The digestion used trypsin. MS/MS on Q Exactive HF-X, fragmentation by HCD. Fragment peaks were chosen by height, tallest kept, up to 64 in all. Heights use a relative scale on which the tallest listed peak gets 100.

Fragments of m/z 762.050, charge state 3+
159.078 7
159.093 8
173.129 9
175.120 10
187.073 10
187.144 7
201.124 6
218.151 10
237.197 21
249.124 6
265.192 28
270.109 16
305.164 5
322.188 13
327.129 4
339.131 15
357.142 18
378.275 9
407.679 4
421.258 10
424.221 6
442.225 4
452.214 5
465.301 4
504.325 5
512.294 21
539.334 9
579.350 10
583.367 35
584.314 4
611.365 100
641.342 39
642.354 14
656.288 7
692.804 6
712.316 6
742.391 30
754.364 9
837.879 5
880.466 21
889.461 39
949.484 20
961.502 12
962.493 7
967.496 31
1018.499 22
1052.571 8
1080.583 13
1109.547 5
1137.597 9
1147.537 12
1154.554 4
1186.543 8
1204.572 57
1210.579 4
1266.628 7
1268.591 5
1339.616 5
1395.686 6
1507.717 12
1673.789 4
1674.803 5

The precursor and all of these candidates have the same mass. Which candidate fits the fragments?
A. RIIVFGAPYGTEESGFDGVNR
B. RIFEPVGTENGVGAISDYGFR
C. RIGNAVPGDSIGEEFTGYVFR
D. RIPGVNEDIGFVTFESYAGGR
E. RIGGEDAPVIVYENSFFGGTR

Option C: RIGNAVPGDSIGEEFTGYVFR. Count of matched b and y ions: 1 for A, 2 for B, 18 for C, 1 for D and 1 for E.

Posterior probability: 99%
Ion assignments: 611.365: b6 | 1204.572: y10 | 641.342: y5 | 889.461: y7 | 583.367: a6 | 967.496: b10 | 742.391: y6 | 1018.499: y8 | 512.294: b5 | 880.466: b9 | 949.484: b10-H2O | 357.142: PGDS internal | 270.109: PGD internal | 1080.583: b11 | 322.188: y2 | 1147.537: y9 | 187.073: GE internal | 421.258: y3 | 175.120: y1 | 173.129: SI-CO internal | 1137.597: b12 | 1186.543: y10-H2O | 159.078: TG internal | 249.124: FT internal | 1395.686: b14 | 201.124: SI internal | 1674.803: y15 iso1 | 305.164: y2-NH3 | 1673.789: y15 | 584.314: y4